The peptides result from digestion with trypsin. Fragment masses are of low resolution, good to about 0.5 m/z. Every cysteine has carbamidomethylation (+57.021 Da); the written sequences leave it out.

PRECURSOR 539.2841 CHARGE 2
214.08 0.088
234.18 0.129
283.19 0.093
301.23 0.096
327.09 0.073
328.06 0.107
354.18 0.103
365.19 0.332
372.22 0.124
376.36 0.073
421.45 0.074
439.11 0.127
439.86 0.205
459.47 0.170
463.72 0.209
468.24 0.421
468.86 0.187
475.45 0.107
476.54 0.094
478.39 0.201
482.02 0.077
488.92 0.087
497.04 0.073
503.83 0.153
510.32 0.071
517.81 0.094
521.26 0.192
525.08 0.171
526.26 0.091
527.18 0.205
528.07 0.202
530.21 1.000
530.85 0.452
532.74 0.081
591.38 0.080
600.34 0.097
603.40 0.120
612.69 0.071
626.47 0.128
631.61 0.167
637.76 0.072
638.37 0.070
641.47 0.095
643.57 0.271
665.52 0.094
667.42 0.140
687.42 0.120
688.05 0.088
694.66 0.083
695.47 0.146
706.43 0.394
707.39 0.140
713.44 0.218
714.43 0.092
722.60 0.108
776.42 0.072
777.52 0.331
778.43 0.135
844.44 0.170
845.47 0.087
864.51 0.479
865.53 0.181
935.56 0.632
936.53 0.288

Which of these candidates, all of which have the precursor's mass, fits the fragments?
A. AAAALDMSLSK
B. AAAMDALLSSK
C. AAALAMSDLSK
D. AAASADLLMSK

AAASADLLMSK, option D.

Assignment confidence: 99%
Identified fragments: b3 (214.08); y2 (234.18); b4-H2O (283.19); b4 (301.23); b5-H2O (354.18); y3 (365.19); b5 (372.22); y9++ (468.24); y4 (478.39); y10++ (503.83); precursor-H2O++ (530.21); y5 (591.38); b7 (600.34); b8-H2O (695.47); y6 (706.43); y6 isotope (707.39); b8 (713.44); b8 isotope (714.43); y7 (777.52); y7 isotope (778.43); b9 (844.44); b9 isotope (845.47); y8 (864.51); y8 isotope (865.53); y9 (935.56); y9 isotope (936.53)